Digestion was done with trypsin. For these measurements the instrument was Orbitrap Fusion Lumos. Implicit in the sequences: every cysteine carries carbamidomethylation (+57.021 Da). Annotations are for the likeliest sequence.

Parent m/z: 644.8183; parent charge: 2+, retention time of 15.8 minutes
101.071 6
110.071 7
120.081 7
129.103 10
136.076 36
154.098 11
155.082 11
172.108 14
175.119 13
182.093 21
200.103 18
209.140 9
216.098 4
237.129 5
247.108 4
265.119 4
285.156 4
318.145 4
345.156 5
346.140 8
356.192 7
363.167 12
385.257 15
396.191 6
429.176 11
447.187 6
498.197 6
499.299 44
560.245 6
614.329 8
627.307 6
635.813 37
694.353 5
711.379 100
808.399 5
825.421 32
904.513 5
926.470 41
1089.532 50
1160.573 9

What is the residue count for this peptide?
It contains 11 residues.

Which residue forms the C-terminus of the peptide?
R, that is, arginine.

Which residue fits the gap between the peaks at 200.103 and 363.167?
The step is 163.064; tyrosine (Y) has residue mass 163.063 and matches it.

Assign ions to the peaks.
y1 = 175.119, y3 = 385.257, y4 = 499.299, y5 = 614.329, y6 = 711.379, y6++ = 356.192, y7 = 825.421, y8 = 926.470, y9 = 1089.532, y10 = 1160.573, b2 = 200.103, b3 = 363.167, y6-NH3 = 694.353, y7-NH3 = 808.399, b2-H2O = 182.093, b3-H2O = 345.156, b3-NH3 = 346.140, b4-NH3 = 447.187, b5-H2O = 560.245, a1 = 101.071, a2 = 172.108, parent-H2O++ = 635.813, int TN = 216.098, int YT-H2O = 247.108, int YT = 265.119, imm(Y) = 136.076

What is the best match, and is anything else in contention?
QAYTNPDNPLR
Reliability: near certain, 99%

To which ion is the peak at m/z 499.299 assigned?
At m/z 499.299: y4, corresponding to the last 4 residues (NPLR), charge 1+.

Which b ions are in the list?
b2 and b3.

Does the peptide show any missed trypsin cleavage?
Zero.